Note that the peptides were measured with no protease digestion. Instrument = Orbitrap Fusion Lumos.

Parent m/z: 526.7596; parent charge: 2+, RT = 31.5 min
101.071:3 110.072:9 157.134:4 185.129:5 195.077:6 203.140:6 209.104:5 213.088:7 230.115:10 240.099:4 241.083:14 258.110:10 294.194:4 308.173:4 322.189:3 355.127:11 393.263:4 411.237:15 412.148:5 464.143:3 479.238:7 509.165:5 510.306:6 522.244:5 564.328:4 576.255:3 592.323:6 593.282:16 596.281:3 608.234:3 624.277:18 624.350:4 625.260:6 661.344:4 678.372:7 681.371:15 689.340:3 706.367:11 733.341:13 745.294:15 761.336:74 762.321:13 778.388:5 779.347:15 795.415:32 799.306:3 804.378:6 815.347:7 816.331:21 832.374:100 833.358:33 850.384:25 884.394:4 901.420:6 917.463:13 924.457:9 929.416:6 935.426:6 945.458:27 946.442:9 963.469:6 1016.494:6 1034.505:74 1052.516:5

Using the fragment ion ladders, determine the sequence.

The precursor is at m/z 526.7596, its charge is 2+, and its neutral mass is 1051.505 Da.

In the y series, reading runs from the C-terminus and begins at water plus a proton (19.018):
y2 203.140: +184.122 = a mass that would fit A + L/I
y4 411.237: +208.097 = a mass that would fit A + H
y5 510.306: +99.069 = V
y6 624.350: +114.044 = N
y7 681.371: +57.021 = G
y8 795.415: +114.044 = N
y9 924.457: +129.042 = E
Going from the last y ion to the whole peptide (MH+): 128.05 = Q

Stepping through the b ions from the N-terminus, beginning from a proton (1.007):
b2 258.110: +257.103 = a mass that would fit A + W, or E + Q
b(n) 779.347: +521.237 = a gap that this step does not resolve
b(n) 850.384: +71.037 = A
b(n) 963.469: +113.085 = L/I
Final b -> MH+ less water: 71.03 = A

Across the two ladders, b 779.347 to the complement of y 411.237: 137.06 = H

Peptide: QENGNVHAIA | calculated mass: 1051.505 Da. The ladders do not distinguish L from I.

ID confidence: 99%
Labelled peaks: 832.374 -> b8-H2O; 761.336 -> b7-H2O; 833.358 -> b8-NH3; 795.415 -> y8; 945.458 -> b9-H2O; 850.384 -> b8; 624.277 -> b6-H2O; 681.371 -> y7; 779.347 -> b7; 411.237 -> y4; 241.083 -> b2-NH3; 762.321 -> b7-NH3; 355.127 -> b3-NH3; 230.115 -> a2; 258.110 -> b2; 110.072 -> immonium H; 924.457 -> y9; 946.442 -> b9-NH3; 625.260 -> b6-NH3; 510.306 -> y5; 203.140 -> y2; 963.469 -> b9; 778.388 -> y8-NH3; 1052.516 -> p; 412.148 -> b4-NH3; 209.104 -> HA internal; 185.129 -> y2-H2O; 624.350 -> y6; 240.099 -> b2-H2O; 308.173 -> VHA internal; 101.071 -> a1; 322.189 -> HAI internal